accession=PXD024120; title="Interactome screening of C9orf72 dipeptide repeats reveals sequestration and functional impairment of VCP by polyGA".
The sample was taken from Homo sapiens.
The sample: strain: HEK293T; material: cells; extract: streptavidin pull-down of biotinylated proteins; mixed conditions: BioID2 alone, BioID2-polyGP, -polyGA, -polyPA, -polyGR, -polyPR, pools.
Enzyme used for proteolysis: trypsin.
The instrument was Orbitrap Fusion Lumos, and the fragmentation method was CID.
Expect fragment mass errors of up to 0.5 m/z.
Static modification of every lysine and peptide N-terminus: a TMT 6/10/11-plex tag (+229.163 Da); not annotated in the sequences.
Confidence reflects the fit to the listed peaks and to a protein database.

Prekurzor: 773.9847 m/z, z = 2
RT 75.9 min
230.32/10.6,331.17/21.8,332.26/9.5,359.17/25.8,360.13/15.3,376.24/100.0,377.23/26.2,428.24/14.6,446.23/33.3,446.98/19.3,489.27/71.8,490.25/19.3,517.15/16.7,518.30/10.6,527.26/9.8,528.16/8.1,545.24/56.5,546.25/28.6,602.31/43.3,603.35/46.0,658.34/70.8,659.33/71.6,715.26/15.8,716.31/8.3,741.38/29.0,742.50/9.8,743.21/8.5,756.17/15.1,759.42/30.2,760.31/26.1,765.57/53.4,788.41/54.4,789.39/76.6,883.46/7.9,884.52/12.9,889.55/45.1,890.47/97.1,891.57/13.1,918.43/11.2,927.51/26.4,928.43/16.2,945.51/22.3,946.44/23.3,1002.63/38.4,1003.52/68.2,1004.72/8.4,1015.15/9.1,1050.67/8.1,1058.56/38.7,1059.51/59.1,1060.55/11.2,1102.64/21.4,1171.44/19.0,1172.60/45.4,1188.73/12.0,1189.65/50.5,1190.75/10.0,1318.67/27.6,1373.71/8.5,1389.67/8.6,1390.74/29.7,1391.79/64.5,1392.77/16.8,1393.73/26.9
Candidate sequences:
* ESVLTWLLK [almost certain]
Formula: C68[13C]8H125N13[15N]2O18; Precursor mass error: +0.8 ppm; Bond coverage: 8 of 8; From protein: Kinesin-like protein KIF14 (KIF14, Q15058); Measured neutral mass: 1545.955 Da
Fragment matches:
a1 331.17
b1 359.17
y1 376.24
y1 M+1 377.23
b2-H2O 428.24
b2 446.23
y2 489.27
y2 M+1 490.25
a3 517.15
b3-H2O 527.26
b3 545.24
y3 602.31
b4 658.34
b5-H2O 741.38
b5-H2O M+1 742.50
b5 759.42
y4 788.41
y5 889.55
b6-H2O 927.51
b6-H2O M+1 928.43
b6 945.51
y6 1002.63
b7 1058.56
y8 1188.73